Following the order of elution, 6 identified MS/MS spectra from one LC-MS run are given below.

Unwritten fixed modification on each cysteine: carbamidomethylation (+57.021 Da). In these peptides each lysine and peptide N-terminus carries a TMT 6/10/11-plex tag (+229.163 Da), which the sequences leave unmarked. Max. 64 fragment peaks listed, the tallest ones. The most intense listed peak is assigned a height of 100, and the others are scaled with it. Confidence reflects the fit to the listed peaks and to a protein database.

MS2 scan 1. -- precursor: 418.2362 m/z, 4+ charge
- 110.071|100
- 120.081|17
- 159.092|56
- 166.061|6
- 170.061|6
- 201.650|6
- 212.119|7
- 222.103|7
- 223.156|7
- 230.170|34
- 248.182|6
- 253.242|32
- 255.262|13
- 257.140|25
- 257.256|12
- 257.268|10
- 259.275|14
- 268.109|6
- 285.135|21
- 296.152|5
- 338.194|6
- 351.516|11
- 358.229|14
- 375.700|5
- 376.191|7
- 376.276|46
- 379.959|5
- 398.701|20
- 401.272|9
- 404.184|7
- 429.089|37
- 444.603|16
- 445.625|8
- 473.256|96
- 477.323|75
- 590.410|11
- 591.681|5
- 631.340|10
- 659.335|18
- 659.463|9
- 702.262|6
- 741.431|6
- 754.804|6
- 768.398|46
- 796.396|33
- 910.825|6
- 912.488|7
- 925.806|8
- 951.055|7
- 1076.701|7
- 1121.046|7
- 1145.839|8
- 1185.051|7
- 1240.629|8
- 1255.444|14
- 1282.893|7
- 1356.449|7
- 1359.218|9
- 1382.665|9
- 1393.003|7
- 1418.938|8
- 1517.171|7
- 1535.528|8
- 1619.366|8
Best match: QDWHFHLTK (prob. 99%)
Elemental formula: C73[13C]8H118N18[15N]2O18; Measured neutral mass: 1668.916 Da
Peaks accounted for: [(110.071, "immonium H"), (120.081, "immonium F"), (159.092, "immonium W"), (230.170, "cleaved tag"), (257.140, "int. HF-CO"), (285.135, "int. HF"), (358.229, "b1"), (376.276, "y1"), (398.701, "b4++"), (473.256, "b2"), (477.323, "y2"), (590.410, "y3"), (631.340, "a3"), (659.335, "b3"), (768.398, "a4"), (796.396, "b4")]

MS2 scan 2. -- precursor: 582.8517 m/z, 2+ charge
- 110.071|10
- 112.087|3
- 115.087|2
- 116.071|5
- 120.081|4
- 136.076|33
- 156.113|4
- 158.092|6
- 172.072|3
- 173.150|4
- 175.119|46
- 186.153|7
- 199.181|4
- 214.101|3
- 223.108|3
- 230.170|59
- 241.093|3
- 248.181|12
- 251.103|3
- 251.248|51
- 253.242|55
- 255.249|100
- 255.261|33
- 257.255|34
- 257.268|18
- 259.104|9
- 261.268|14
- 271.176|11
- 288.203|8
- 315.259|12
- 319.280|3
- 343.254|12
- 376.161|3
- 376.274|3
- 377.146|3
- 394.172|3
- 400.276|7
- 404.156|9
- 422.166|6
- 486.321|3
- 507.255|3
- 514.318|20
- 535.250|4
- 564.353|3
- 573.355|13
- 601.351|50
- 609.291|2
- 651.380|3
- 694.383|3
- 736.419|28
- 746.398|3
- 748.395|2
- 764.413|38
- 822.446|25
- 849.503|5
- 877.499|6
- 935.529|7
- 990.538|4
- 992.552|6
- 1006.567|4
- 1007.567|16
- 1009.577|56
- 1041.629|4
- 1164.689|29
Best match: IGNSYIIR (prob. 99%)
Elemental formula: C50[13C]4H90N13[15N]O14; Measured neutral mass: 1163.689 Da
Peaks accounted for: [(112.087, "immonium R-NH3"), (136.076, "immonium Y"), (158.092, "y1-NH3"), (175.119, "y1"), (230.170, "cleaved tag"), (241.093, "int. GNS-H2O"), (259.104, "int. GNS"), (271.176, "y2-NH3"), (288.203, "y2"), (315.259, "a1"), (343.254, "b1"), (400.276, "b2"), (422.166, "int. GNSY"), (486.321, "a3"), (514.318, "b3"), (564.353, "y4"), (573.355, "a4"), (601.351, "b4"), (651.380, "y5"), (736.419, "a5"), (746.398, "b5-H2O"), (748.395, "y6-NH3"), (764.413, "b5"), (822.446, "y7"), (849.503, "a6"), (877.499, "b6"), (1164.689, "parent")]

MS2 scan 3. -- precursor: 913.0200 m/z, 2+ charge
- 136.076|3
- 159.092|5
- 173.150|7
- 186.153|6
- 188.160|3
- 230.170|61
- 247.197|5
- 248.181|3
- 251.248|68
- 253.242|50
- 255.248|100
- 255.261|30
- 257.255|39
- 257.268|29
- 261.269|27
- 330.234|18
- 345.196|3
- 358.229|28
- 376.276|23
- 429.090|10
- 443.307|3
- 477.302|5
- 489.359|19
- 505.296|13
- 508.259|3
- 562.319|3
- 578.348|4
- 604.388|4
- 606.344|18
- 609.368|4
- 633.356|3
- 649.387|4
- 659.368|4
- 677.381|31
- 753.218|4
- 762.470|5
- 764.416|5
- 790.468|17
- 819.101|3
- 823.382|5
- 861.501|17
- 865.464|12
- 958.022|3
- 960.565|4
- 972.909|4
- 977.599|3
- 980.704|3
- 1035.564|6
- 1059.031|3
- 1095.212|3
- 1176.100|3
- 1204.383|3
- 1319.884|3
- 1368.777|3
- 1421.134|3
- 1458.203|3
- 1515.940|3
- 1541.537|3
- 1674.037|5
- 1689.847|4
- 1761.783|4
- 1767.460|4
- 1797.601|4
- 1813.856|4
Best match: QFTAIAVTCDIK (prob. 99%)
Elemental formula: C76[13C]8H139N17[15N]2O23S; Measured neutral mass: 1824.025 Da
Peaks accounted for: [(230.170, "cleaved tag"), (330.234, "a1"), (358.229, "b1"), (376.276, "y1"), (477.302, "a2"), (489.359, "y2"), (505.296, "b2"), (578.348, "a3"), (604.388, "y3"), (606.344, "b3"), (649.387, "a4"), (659.368, "b4-H2O"), (677.381, "b4"), (762.470, "a5"), (764.416, "y4"), (790.468, "b5"), (861.501, "b6"), (865.464, "y5"), (960.565, "b7"), (1035.564, "y7")]

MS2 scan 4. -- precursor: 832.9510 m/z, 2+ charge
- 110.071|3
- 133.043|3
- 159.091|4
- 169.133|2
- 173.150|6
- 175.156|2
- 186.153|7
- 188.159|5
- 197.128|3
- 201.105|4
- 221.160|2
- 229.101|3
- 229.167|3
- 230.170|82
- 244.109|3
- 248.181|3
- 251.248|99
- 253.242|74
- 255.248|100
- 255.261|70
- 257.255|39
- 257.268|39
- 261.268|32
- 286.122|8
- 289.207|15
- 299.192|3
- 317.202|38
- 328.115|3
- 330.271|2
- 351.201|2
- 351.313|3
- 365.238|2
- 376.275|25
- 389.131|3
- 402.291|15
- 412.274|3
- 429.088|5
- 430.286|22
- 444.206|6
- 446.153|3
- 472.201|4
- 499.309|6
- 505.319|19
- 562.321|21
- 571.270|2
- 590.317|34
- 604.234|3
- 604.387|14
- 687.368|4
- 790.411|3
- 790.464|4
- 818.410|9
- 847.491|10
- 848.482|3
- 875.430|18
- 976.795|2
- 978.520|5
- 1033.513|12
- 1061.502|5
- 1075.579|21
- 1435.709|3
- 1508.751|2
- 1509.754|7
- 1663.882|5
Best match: SLCPMGWVEK (prob. 99%)
Elemental formula: C69[13C]8H123N15[15N]2O19S2; Measured neutral mass: 1663.887 Da
Peaks accounted for: [(133.043, "immonium C(cam)"), (159.091, "immonium W"), (230.170, "cleaved tag"), (286.122, "int. PMG"), (289.207, "a1"), (317.202, "b1"), (376.275, "y1"), (389.131, "int. CPM"), (402.291, "a2"), (412.274, "b2-H2O"), (430.286, "b2"), (446.153, "int. CPMG"), (472.201, "int. PMGW"), (505.319, "y2"), (562.321, "a3"), (571.270, "int. PMGWV"), (590.317, "b3"), (604.387, "y3"), (687.368, "b4"), (790.411, "a5"), (790.464, "y4"), (818.410, "b5"), (847.491, "y5"), (875.430, "b6"), (978.520, "y6"), (1033.513, "a7"), (1061.502, "b7"), (1075.579, "y7")]

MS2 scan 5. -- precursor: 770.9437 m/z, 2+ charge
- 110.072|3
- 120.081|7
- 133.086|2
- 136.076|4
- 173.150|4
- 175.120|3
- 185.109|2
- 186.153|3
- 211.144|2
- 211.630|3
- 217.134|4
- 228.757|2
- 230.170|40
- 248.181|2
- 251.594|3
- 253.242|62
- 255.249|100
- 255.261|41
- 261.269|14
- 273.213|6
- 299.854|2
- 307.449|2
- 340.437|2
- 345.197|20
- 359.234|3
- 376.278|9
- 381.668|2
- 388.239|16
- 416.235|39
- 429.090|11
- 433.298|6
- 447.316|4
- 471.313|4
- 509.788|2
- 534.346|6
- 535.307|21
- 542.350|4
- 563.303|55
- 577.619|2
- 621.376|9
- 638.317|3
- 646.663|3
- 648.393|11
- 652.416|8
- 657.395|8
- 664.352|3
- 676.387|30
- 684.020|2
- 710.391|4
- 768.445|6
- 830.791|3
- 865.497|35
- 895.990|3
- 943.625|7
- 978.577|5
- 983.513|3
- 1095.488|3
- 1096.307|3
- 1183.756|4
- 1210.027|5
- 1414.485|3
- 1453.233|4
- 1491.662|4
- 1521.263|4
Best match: DAFLPFSTGK (prob. 99%)
Elemental formula: C67[13C]8H115N13[15N]2O19; Measured neutral mass: 1539.873 Da
Peaks accounted for: [(120.081, "immonium F"), (230.170, "cleaved tag"), (345.197, "b1"), (376.278, "y1"), (388.239, "a2"), (416.235, "b2"), (433.298, "y2"), (534.346, "y3"), (535.307, "a3"), (563.303, "b3"), (621.376, "y4"), (648.393, "a4"), (676.387, "b4"), (768.445, "y5"), (865.497, "y6"), (978.577, "y7")]

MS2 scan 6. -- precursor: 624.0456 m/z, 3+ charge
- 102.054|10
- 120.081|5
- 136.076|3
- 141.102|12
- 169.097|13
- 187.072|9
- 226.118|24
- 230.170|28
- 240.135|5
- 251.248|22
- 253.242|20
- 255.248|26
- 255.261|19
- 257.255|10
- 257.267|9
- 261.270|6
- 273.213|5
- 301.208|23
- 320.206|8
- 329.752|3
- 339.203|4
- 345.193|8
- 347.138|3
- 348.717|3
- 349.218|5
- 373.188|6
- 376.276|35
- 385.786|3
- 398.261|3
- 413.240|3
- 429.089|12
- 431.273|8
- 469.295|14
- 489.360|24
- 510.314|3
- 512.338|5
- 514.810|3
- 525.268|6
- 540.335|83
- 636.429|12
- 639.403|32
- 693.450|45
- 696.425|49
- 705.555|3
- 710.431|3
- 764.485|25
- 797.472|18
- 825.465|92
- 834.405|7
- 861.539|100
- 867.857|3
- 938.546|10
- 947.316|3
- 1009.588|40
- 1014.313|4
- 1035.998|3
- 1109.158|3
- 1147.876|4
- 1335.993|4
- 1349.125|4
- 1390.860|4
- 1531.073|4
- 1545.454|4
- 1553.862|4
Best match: APAAVGELAPAGFLK (prob. 99%)
Elemental formula: C82[13C]8H146N18[15N]2O22; Measured neutral mass: 1869.115 Da
Peaks accounted for: [(102.054, "immonium E"), (120.081, "immonium F"), (141.102, "int. PA-CO"), (169.097, "int. PA"), (187.072, "int. GE"), (226.118, "int. PAG"), (230.170, "cleaved tag"), (240.135, "int. PAA"), (273.213, "a1"), (301.208, "b1"), (339.203, "int. PAAV"), (373.188, "int. PAGF"), (376.276, "y1"), (398.261, "b2"), (431.273, "y6++"), (469.295, "b3"), (489.360, "y2"), (512.338, "a4"), (525.268, "int. PAAVGE"), (540.335, "b4"), (636.429, "y3"), (639.403, "b5"), (693.450, "y4"), (696.425, "b6"), (764.485, "y5"), (797.472, "a7"), (825.465, "b7"), (861.539, "y6"), (938.546, "b8"), (1009.588, "b9")]

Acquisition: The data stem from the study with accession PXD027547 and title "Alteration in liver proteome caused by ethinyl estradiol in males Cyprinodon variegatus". Origin (species): Cyprinodon variegatus. Sample details: run type: fraction series; material: liver; sex: male; TMT mix: 5 ethinyl estradiol 100 ng/L pools and 5 solvent control (DMSO) pools; time: 7 days exposure. Enzyme used for proteolysis: trypsin. Instrument of acquisition: LTQ Orbitrap Elite.